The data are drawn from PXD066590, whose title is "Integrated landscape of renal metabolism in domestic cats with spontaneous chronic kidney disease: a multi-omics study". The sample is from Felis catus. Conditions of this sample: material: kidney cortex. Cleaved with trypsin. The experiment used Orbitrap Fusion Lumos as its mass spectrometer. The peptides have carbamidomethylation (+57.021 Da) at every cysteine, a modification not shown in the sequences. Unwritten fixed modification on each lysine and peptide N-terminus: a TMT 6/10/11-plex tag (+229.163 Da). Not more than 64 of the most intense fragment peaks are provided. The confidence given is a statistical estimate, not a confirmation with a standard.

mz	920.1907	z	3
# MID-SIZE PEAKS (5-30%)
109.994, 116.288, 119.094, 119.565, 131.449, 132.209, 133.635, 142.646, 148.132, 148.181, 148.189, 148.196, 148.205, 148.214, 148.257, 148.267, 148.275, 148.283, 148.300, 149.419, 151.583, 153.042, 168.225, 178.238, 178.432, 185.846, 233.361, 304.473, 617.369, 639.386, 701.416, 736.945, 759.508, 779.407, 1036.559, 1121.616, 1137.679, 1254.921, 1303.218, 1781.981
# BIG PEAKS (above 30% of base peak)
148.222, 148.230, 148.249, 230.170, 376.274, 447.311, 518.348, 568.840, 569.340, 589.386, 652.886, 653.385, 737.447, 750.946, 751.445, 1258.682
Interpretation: TETFAKPAPVPGESEAVAAAK
Confidence: secure, 99%
Alternative assignments: -
Modifications: only the fixed ones | Calculated monoisotopic mass: 2757.5521 Da | Mass error: -0.7 ppm | Share of listed intensity explained: 40% | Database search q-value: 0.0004 | Protein: General vesicular transport factor p115 (USO1, A0ABI7X9N0) | Organism: Felis catus | Precursor neutral mass: 2757.550 Da | Order taken from the database: T1-A5, P11-V17
Fragment annotation: 376.27 is y1, 447.31 is y2, 518.35 is y3, 589.39 is y4, 1258.68 is y11, 779.41 is b5, 568.84 is b6++, 617.37 is b7++, 652.89 is b8++, 701.42 is b9++, 750.95 is b10++, 230.17 is whole tag, 569.34 is b6++ isotope, 653.39 is b8++ isotope